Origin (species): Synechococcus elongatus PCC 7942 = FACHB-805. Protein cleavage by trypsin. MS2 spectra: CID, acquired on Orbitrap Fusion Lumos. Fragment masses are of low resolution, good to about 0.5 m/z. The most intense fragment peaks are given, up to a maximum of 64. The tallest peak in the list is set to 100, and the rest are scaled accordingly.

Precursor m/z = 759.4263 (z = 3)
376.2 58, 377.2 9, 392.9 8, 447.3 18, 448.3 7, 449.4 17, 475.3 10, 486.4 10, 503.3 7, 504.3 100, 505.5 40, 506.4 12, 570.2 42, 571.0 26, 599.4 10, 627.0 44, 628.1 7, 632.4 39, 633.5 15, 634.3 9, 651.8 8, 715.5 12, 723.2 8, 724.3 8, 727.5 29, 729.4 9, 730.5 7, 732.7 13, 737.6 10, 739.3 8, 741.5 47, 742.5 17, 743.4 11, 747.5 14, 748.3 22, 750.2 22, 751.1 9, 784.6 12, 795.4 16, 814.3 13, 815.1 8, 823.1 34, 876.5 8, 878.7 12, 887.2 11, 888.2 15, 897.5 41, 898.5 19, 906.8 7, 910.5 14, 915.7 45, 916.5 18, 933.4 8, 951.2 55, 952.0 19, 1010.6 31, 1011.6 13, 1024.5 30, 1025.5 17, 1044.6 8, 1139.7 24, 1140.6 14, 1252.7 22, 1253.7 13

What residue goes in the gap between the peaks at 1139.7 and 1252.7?
A gap of 113.0 fits leucine or isoleucine (L/I), residue mass 113.1.

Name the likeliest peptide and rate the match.
(+229.16)-QQLQGLLEINDYQGAK(+229.16)
Conf.: 0.99

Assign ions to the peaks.
y3 = 504.3 | y1 = 376.2 | b15++ = 951.2 | b11++ = 741.5 | b14++ = 915.7 | b9++ = 627.0 | b8++ = 570.2 | b6 = 897.5 | y4 = 632.4 | b12++ = 823.1 | b7 = 1010.6 | y7 = 1024.5 | b4 = 727.5 | b8 = 1139.7 | b9 = 1252.7 | b6 13C = 898.5 | y2 = 447.3 | y7 13C = 1025.5 | y5 = 795.4 | y4 13C = 633.5 | y6 = 910.5 | b8 13C = 1140.6 | b7 13C = 1011.6 | b9 13C = 1253.7 | b13++ or y14-H2O++ = 887.2 | b2 or y3-H2O = 486.4 | b3 = 599.4 | y1 13C = 377.2 | b5++ = 392.9 | y2 13C = 448.3

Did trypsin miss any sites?
None present.

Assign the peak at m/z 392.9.
The signal at m/z 392.9 is annotated b5++: the first 5 residues (QQLQG), charge 2+.